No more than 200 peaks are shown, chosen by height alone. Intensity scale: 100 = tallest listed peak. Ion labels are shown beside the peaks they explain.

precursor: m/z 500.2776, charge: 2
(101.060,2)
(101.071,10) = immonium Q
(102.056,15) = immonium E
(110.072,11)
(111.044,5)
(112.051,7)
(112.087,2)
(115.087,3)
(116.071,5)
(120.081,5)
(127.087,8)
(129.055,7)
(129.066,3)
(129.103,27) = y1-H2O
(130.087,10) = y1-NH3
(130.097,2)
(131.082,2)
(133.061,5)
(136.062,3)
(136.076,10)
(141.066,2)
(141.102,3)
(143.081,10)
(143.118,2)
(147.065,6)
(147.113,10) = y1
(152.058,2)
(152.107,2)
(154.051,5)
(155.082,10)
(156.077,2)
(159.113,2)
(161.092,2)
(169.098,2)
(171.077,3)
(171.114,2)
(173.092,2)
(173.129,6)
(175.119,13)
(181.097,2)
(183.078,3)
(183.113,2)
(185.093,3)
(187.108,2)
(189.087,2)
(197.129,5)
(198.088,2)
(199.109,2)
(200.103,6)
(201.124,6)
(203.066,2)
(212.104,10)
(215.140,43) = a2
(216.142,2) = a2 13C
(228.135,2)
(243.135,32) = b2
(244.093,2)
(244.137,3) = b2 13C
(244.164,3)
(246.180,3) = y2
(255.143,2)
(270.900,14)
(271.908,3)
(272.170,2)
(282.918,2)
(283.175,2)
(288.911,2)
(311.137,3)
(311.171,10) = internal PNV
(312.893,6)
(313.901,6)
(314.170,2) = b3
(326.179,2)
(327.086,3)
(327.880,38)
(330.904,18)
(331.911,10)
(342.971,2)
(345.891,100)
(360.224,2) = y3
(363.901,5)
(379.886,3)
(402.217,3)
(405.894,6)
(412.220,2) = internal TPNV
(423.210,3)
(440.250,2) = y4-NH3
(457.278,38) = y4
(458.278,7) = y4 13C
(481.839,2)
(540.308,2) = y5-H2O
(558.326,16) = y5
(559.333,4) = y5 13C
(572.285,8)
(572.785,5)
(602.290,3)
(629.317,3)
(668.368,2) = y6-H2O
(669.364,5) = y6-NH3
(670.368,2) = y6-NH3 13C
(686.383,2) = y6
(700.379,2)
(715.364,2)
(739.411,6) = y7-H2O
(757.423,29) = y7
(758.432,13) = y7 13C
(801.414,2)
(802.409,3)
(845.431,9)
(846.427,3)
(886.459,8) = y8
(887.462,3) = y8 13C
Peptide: LEAQTPNVK
Certainty: 99%
Not ruled out: none close
Mods: none; Elemental formula: C43H74N12O15; Monoisotopic mass: 998.5397 Da; Explained intensity: 39%; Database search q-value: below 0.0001; Observed mass: 998.541 Da; Order not shown by the fragments: none

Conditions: The origin of the sample is Drosophila melanogaster. Digested with trypsin. Setup: Q Exactive, HCD.